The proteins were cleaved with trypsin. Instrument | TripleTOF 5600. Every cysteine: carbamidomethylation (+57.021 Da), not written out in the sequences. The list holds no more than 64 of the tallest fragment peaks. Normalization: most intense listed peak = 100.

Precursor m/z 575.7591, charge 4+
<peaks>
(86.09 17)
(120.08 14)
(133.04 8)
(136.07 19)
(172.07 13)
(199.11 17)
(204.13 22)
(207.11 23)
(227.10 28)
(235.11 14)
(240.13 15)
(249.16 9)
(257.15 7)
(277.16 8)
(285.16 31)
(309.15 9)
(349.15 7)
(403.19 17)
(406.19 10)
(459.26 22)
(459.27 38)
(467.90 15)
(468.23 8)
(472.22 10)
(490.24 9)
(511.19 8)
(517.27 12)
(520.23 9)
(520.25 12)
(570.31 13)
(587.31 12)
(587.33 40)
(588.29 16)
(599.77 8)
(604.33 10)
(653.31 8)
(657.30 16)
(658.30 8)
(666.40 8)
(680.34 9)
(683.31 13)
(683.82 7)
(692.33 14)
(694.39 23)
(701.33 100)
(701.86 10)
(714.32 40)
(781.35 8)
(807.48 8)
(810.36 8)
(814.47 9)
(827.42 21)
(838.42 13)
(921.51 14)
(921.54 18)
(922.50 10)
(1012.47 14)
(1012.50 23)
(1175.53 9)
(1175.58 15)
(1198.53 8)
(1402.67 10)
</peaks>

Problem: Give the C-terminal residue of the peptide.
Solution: That is lysine (K).

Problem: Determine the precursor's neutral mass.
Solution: The m/z less the proton mass (1.00728), all multiplied by 4, is 2299.007 Da.

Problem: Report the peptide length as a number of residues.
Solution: 21 residues in total.

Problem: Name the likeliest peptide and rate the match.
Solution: GNLYSFGCPEYGQLGHNSDGK (99%)

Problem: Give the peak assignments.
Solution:
ion	m/z
immonium C(cam)	133.04
immonium Y	136.07
y2	204.13
b3	285.16
y7-17(2+)	349.15
y4	406.19
y5	520.23
y11(2+)	588.29
y6	657.30
y13-18(2+)	692.33
y13(2+)	701.33
y7	714.32
y14(2+)	781.35
y8	827.42
y10	1012.47
y11	1175.53

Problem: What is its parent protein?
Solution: Protein RCC2 (RCC2, Q9P258), residues 273 to 293.

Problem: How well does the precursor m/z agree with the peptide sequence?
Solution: The theoretical m/z is 575.7564, which gives an error of +4.7 ppm.

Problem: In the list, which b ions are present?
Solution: b3.

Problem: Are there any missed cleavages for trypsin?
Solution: No missed cleavages.